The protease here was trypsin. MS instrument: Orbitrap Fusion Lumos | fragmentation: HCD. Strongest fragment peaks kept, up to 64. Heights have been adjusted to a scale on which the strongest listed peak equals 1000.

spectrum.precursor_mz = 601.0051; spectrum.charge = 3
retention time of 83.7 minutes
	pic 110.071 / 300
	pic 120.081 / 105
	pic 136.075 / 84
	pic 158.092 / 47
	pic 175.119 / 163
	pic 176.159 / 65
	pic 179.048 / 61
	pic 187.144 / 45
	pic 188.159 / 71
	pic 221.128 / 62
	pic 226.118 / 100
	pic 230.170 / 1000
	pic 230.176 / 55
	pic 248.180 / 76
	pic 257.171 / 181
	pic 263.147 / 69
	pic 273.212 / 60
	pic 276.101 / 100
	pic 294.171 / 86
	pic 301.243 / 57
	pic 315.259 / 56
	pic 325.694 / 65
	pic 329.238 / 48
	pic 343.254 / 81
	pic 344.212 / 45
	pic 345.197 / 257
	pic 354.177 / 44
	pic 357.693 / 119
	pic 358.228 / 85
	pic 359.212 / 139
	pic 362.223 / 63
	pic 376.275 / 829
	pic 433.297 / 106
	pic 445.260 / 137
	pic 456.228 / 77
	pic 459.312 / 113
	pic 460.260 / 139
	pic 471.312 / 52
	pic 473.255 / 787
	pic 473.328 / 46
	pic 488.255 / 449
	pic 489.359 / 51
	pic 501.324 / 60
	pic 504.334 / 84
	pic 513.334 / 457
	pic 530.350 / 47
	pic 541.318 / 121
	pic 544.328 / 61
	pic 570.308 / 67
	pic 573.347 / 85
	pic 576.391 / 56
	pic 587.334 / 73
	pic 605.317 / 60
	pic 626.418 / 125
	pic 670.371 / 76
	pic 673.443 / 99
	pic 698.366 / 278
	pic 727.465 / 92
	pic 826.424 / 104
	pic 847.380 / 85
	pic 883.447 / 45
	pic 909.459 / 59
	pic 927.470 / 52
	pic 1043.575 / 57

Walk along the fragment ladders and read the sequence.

Precursor m/z 601.0051, charge 3+, neutral mass 1799.993 Da.

The y-ion series, read from the C-terminus, with a start of 19.018 (water plus a proton):
y1 376.275: +357.257 = K(+229.16)
y2 513.334: +137.059 = H
y3 626.418: +113.084 = L/I
y4 727.465: +101.047 = T
What is left from the last y ion to MH+: 1073.54 = unidentified residues

Starting from a proton (1.007), the b series reads from the N-terminus:
b1 345.197: +344.190 = D with the terminal +229.16
b2 473.255: +128.058 = Q
b3 570.308: +97.053 = P
b4 698.366: +128.058 = Q
b5 826.424: +128.058 = Q
b6 927.470: +101.046 = T

Given the precursor mass, the b ion at 927.470 and the y ion at 727.465 break bonds that are 147.07 apart: F

Answer: the peptide is (tmt)-DQPQQTFTIHK(tmt), with calculated mass 1799.994 Da. The masses do not tell L from I, so that choice is not read from the ladders.

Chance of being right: 0.99
Peaks accounted for: imm H (110.071), imm F (120.081), int. QP (226.118), tag ion (230.170), y2^2 (257.171), b1 (345.197), int. QPQ (354.177), y1 (376.275), a2 (445.260), b2-NH3 (456.228), b2 (473.255), y2 (513.334), b3 (570.308), y3 (626.418), a4 (670.371), b4 (698.366), y4 (727.465), b5 (826.424), b6-H2O (909.459), b6 (927.470)